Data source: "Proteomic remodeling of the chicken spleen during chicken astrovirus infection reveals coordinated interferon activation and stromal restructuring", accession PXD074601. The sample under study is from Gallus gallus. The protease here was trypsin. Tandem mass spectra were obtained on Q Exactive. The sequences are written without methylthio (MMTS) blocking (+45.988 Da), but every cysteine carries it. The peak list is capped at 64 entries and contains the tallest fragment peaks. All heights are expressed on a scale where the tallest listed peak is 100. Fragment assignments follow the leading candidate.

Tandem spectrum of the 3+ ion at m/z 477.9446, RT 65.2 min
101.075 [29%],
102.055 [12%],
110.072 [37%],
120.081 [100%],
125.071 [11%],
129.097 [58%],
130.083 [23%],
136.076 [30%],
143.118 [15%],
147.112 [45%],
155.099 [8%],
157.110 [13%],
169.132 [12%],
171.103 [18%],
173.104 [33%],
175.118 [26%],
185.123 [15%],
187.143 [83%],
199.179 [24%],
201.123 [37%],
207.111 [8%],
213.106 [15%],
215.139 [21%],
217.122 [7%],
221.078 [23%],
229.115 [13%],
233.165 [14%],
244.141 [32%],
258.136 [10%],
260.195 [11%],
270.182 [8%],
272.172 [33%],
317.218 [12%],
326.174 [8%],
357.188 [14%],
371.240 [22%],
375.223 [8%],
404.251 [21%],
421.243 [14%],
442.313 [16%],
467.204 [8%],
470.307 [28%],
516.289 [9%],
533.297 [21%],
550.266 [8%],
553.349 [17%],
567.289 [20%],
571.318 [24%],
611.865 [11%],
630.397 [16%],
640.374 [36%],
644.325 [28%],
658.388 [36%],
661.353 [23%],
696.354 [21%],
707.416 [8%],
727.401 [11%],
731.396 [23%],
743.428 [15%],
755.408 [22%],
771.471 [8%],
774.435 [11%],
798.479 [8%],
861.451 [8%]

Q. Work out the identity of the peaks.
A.
147.112  y1
260.195  y2
317.218  y3
404.251  y4
533.297  y5
661.353  y6
774.435  y7
371.240  b3
470.307  b4
658.388  b6
771.471  b7
644.325  y6-NH3
553.349  b5-H2O
640.374  b6-H2O
442.313  a4
630.397  a6
102.055  imm E

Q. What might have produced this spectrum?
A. RLTVTSLQESGLK
Probability correct: 0.99
Next best: none

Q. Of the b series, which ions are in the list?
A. b3, b4, b6 and b7.

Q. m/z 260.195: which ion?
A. mz=260.195; ion=y2; description=the last 2 residues (LK), charge 1+